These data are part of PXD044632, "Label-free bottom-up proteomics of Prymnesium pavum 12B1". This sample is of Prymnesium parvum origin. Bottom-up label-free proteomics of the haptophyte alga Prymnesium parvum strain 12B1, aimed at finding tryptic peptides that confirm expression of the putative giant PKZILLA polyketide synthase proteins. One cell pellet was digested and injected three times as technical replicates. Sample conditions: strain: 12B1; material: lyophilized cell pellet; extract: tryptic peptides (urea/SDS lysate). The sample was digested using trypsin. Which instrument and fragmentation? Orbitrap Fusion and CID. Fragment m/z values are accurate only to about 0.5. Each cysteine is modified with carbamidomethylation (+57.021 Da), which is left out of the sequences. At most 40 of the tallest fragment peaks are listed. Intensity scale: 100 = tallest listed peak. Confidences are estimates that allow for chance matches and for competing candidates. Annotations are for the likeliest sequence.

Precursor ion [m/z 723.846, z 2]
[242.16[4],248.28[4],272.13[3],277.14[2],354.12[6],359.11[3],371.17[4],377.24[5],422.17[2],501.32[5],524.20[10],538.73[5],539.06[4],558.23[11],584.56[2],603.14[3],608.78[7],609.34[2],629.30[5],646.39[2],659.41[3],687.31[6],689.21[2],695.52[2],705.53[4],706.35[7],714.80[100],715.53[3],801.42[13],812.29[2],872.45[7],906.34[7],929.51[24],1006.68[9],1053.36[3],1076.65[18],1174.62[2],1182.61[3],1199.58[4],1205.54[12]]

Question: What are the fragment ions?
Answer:
y2: 248.28
y3: 377.24
y4: 524.20
y5: 687.31
y6: 801.42
y7: 872.45
y8: 929.51
y9: 1076.65
y9 2+: 538.73
y10: 1205.54
b2: 242.16
b3: 371.17
b6: 646.39
b10: 1199.58
b3-NH3: 354.12
b4-NH3: 501.32
b5-NH3: 558.23
b6-NH3: 629.30
b8-NH3: 906.34
b10-NH3: 1182.61
p-H2O 2+: 714.80

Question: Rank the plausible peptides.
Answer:
  QLEFGANYFETK [near certain]

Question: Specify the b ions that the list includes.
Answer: b2, b3, b6 and b10.